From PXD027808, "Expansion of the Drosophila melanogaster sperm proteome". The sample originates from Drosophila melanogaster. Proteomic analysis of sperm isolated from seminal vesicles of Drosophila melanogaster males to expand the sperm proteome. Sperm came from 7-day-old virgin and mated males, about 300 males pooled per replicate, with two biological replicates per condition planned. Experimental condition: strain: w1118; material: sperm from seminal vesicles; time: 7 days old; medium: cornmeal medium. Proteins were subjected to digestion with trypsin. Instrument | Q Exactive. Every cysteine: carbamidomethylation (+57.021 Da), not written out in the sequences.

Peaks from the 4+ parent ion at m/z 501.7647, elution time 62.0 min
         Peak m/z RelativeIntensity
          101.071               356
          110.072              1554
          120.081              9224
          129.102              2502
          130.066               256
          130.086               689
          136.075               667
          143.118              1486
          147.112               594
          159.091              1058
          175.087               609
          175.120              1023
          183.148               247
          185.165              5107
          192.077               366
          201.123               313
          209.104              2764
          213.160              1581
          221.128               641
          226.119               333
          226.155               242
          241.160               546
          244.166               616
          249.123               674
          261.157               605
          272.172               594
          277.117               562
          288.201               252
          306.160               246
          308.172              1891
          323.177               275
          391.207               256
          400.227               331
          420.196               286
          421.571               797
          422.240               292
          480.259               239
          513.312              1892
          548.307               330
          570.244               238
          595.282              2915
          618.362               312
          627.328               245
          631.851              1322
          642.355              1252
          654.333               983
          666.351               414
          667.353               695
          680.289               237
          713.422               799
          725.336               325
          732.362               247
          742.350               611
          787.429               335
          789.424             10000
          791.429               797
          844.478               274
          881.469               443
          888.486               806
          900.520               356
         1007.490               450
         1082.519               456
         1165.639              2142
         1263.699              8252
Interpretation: AHVTADFPAGHGPKPLFNK [high, 99%]
PTMs: none; Intensity explained: 52%; Bonds covered: 11 of 18; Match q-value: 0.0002; Observed mass: 2003.030 Da; Stretches of unproven order: A1-H2, T4-A5, A9-H11, G12-P13, P15-F17
Annotated peaks:
y1+ +K	147.112
y2+ +N	261.157
y5+ +PLF	618.362
y8+ +GPK	900.520
y11+ +AGH	1165.639
y12++ +P	631.851
y12+++	421.571
b2+ +AH	209.104
b3+ +V	308.172
b5+ +TA	480.259
b6+ +D	595.282
b7+ +F	742.350
b13+++	420.196
y1-H2O+	129.102
y1-NH3+	130.086
y15-H2O++	789.424
b4-H2O+	391.207
internal-VT	201.123
internal-PAG	226.119
internal-PK	226.155
imm H	110.072
imm F	120.081